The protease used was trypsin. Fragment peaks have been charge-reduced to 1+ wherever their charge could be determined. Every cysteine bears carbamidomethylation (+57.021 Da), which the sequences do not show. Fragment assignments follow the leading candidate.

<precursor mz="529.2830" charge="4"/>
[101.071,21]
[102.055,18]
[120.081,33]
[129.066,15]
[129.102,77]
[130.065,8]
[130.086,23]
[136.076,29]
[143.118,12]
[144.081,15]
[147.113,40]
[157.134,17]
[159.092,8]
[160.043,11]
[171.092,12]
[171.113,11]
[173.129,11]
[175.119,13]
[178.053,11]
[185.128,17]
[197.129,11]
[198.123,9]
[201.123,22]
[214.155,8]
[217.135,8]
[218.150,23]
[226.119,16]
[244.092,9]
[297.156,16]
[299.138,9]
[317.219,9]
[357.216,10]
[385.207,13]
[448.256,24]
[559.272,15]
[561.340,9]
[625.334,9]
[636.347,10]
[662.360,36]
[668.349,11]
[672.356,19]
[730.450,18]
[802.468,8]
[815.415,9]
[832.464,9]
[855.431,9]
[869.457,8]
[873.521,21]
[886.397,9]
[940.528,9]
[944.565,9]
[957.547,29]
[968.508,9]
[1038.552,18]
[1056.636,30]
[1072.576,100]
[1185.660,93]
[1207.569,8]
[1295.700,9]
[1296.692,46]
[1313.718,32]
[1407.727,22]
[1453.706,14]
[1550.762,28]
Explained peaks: y1+ +K at 147.11 | y2+ +A at 218.15 | y3+ +V at 317.22 | y8+ at 957.55 | y9+ +D at 1072.58 | y10+ +I at 1185.66 | y11+ +Q at 1313.72 | b3+ +IKD at 357.22 | b6+ +LSD at 672.36 | y1-H2O+ at 129.10 | y1-NH3+ at 130.09 | y2-NH3+ at 201.12 | y8-NH3+ at 940.53 | y11-H2O+ at 1295.70 | y11-NH3+ at 1296.69 | immonium Q at 101.07 | immonium E at 102.06
Assignment: IKDLSDEQIDQLRNEVAK (99%)
Calculated monoisotopic mass: 2113.1015 Da
Precursor mass error: +0.7 ppm
Intensity explained: 46%
Cleavages seen: 9 of 17
Observed mass: 2113.103 Da